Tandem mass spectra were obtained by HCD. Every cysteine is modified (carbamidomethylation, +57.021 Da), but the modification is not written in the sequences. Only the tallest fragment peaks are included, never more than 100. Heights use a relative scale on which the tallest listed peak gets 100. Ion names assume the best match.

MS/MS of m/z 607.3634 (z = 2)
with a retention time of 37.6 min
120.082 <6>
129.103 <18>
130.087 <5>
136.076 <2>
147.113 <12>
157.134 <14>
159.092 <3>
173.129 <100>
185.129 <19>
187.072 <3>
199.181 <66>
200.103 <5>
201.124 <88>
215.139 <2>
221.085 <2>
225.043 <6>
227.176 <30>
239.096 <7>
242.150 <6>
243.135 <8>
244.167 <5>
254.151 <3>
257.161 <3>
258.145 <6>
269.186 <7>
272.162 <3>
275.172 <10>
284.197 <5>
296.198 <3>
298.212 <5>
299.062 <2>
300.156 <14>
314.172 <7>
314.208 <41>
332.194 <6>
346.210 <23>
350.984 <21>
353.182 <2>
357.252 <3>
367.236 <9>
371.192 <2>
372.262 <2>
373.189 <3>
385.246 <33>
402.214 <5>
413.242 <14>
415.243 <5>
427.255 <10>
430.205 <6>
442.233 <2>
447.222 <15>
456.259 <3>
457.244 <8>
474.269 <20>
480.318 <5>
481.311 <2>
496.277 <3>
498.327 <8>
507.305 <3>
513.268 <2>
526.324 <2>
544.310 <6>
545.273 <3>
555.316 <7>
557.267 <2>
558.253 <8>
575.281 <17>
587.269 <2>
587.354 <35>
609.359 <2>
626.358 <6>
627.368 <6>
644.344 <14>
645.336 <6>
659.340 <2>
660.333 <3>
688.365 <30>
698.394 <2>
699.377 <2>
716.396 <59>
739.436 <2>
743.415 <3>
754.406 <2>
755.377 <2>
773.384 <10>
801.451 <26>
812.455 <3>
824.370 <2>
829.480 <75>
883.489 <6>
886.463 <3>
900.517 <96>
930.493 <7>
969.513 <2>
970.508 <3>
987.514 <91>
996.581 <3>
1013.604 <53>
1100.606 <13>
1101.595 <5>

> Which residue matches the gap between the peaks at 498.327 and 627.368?
The residue matching the gap of 129.041 is glutamate (E), residue mass 129.043.

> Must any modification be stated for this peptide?
No.

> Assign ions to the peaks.
- 147.11: y1
- 275.17: y2
- 346.21: y3
- 474.27: y4
- 587.35: y5
- 716.40: y6
- 829.48: y7
- 415.24: y7^2+
- 900.52: y8
- 1013.60: y9
- 507.31: y9^2+
- 201.12: b2
- 314.21: b3
- 385.25: b4
- 498.33: b5
- 627.37: b6
- 129.10: y1-H2O
- 130.09: y1-NH3
- 257.16: y2-H2O
- 258.15: y2-NH3
- 456.26: y4-H2O
- 457.24: y4-NH3
- 812.46: y7-NH3
- 883.49: y8-NH3
- 996.58: y9-NH3
- 296.20: b3-H2O
- 367.24: b4-H2O
- 480.32: b5-H2O
- 609.36: b6-H2O
- 173.13: a2
- 357.25: a4
- 157.13: internal IA-CO
- 185.13: internal IA
- 199.18: internal II-CO
- 200.10: internal QA
- 215.14: internal LE-CO
- 227.18: internal II
- 242.15: internal IQ
- 243.14: internal LE
- 298.21: internal IIA
- 314.17: internal ALE
- 353.18: internal EIQ-H2O
- 371.19: internal EIQ
- 427.26: internal IALE
- 442.23: internal EIQA

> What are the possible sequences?
SIIALEIQAQK, 99%

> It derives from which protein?
Cyclin-G1 (CCNG1, P51959), residues 206 to 216.